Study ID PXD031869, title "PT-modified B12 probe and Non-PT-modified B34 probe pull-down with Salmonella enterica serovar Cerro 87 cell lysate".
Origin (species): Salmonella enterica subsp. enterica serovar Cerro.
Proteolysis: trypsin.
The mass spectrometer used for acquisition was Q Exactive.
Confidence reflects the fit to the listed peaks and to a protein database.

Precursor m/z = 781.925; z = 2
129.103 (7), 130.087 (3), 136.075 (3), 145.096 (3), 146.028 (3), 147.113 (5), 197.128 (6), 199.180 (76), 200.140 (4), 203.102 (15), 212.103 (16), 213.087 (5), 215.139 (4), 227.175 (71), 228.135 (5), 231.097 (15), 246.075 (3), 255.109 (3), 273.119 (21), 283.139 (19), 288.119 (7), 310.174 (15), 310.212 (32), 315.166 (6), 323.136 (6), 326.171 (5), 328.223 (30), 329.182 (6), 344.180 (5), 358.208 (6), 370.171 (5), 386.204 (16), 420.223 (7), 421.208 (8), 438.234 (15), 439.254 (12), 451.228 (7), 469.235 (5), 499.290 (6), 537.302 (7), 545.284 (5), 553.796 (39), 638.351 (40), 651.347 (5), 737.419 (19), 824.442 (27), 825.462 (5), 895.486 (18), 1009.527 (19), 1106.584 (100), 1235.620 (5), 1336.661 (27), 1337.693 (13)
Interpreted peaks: 147.113 is y1, 310.174 is y2, 438.234 is y3, 537.302 is y4, 638.351 is y5, 737.419 is y6, 824.442 is y7, 895.486 is y8, 1009.527 is y9, 1106.584 is y10, 553.796 is y10++, 1235.620 is y11, 1336.661 is y12, 227.175 is b2, 328.223 is b3, 129.103 is y1-H2O, 130.087 is y1-NH3, 420.223 is y3-H2O, 421.208 is y3-NH3, 545.284 is y10-NH3++, 310.212 is b3-H2O, 439.254 is b4-H2O, 199.180 is a2, 197.128 is internal LT-H2O, 200.140 is internal VQ-CO, 203.102 is internal TE-CO, 212.103 is internal PN, 213.087 is internal TE-H2O, 215.139 is internal LT, 228.135 is internal VQ, 231.097 is internal TE, 255.109 is internal NAS-H2O, 273.119 is internal NAS, 283.139 is internal PNA, 326.171 is internal LTE-H2O, 329.182 is internal TVQ, 344.180 is internal LTE, 370.171 is internal PNAS, 136.075 is immonium Y
Putative IDs:
* ILTEPNASVTVQYK (confidence 99%)
Explained intensity: 89%; Order taken from the database: none